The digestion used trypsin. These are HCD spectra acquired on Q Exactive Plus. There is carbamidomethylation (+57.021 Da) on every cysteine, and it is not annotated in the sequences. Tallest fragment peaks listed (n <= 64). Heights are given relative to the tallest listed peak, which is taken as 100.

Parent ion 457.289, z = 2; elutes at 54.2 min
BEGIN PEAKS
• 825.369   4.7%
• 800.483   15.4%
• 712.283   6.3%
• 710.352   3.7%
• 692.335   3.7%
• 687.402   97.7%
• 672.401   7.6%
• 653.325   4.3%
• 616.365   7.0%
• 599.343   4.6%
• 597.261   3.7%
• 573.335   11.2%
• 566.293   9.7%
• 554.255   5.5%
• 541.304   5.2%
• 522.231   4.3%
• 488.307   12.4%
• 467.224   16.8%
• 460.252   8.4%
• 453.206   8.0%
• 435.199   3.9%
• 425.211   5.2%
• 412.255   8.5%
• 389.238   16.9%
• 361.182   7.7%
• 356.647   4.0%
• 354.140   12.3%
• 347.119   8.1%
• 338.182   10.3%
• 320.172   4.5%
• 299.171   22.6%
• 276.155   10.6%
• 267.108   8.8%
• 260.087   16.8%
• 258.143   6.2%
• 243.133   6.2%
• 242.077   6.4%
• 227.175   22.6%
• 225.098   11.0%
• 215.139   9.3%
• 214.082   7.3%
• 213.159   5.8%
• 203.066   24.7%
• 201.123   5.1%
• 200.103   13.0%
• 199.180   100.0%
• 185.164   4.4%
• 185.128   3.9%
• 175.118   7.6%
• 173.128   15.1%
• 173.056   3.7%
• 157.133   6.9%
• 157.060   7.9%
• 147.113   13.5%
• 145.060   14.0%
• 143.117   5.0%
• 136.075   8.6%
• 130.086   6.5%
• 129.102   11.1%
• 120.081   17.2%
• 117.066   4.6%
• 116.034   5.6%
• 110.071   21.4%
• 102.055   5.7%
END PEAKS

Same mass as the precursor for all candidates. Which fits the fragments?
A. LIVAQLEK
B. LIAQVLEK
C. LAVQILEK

The peptide is LIAQVLEK (B). Matched fragment ions of the b and y series: 6 for A, 8 for B and 6 for C.

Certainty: 99%
Peak annotations: immonium E 102.06, y1-H2O 129.10, y1-NH3 130.09, y1 147.11, internal IA-CO 157.13, internal IA 185.13, internal VL-CO 185.16, a2 199.18, internal AQ 200.10, internal VL 213.16, internal LE-CO 215.14, b2 227.18, internal LE 243.13, y2-H2O 258.14, y2 276.16, internal AQV 299.17, y3 389.24, internal IAQV 412.26, y4 488.31, y5-NH3 599.34, y5 616.37, y6 687.40, y7 800.48